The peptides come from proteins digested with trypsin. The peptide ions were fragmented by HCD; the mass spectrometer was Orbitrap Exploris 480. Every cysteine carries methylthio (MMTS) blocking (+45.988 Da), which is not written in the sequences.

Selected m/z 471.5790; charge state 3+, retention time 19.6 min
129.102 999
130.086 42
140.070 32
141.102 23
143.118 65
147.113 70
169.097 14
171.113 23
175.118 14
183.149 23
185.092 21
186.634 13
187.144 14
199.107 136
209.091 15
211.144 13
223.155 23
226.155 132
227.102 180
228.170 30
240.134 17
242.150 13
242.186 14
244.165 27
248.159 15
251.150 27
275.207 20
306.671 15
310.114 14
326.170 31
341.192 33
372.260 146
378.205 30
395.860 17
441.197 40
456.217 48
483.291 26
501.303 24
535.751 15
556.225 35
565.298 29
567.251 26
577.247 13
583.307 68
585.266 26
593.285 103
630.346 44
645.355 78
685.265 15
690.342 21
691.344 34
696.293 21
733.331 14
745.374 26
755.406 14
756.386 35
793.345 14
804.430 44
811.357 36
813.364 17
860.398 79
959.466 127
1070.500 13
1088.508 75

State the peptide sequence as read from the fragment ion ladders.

The neutral mass is 1411.715 Da for the 3+ precursor at m/z 471.5790.

Beginning at water plus a proton (19.018), read the y ions from the C-terminus:
y1 147.113: +128.095 = K
y2 275.207: +128.094 = K
y3 372.260: +97.053 = P
y4 501.303: +129.043 = E
y5 630.346: +129.043 = E
y6 745.374: +115.028 = D
y7 860.398: +115.024 = D
y8 959.466: +99.068 = V
y9 1088.508: +129.042 = E
Subtract the last y ion from the whole peptide (MH+): 324.21 = a gap of unknown composition

Combined: {324.21}EVDDEEPKK. These steps give only the mass of each gap.

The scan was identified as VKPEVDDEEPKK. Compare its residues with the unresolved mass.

324.21: VKP, 324.216 by calculation
Calculated mass 1411.719 Da; observed 1411.715 Da.

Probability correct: 99%
Labelled peaks: 129.102 = y1-H2O, 130.086 = y1-NH3, 147.113 = y1, 186.634 = y3 2+, 211.144 = b2-NH3, 228.170 = b2, 242.150 = y4-H2O 2+, 275.207 = y2, 306.671 = y5-H2O 2+, 326.170 = b6-NH3 2+, 372.260 = y3, 395.860 = y10 3+, 441.197 = int PEVD, 483.291 = y4-H2O, 501.303 = y4, 535.751 = y9-H2O 2+, 556.225 = int PEVDD, 593.285 = y10 2+, 630.346 = y5, 685.265 = int PEVDDE, 745.374 = y6, 860.398 = y7, 959.466 = y8, 1070.500 = y9-H2O, 1088.508 = y9